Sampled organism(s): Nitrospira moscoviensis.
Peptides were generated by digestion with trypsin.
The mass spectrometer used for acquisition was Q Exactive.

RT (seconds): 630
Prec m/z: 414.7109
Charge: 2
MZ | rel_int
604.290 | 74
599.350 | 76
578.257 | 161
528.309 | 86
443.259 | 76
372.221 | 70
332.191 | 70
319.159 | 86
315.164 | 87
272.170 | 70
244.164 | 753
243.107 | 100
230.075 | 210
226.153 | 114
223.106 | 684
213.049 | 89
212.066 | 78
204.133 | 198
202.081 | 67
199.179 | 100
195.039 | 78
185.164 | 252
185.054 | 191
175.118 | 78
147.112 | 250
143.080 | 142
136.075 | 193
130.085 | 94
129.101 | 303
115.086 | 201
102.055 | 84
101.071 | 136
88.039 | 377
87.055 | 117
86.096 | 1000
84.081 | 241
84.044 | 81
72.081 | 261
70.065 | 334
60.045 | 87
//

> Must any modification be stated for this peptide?
Negative.

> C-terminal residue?
K, that is, lysine.

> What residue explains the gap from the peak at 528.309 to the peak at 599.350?
With a residue mass of 71.037, alanine (A) matches the gap of 71.041.

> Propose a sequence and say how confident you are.
1) DNAGNIPK (99%)

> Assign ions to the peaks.
147.112 (y1 +K); 244.164 (y2 +P); 528.309 (y5 +GNI); 599.350 (y6 +A); 230.075 (b2 +DN); 129.101 (y1-H2O); 130.085 (y1-NH3); 226.153 (y2-H2O); 212.066 (b2-H2O); 213.049 (b2-NH3); 88.039 (a1); 202.081 (a2); 243.107 (internal NAG); 70.065 (immonium P); 84.081 (immonium K-NH3); 86.096 (immonium L/I); 87.055 (immonium N)

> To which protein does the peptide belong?
Glycogen operon protein GlgX-like protein (glgX, A0A0K2GH55), residues 135 to 142.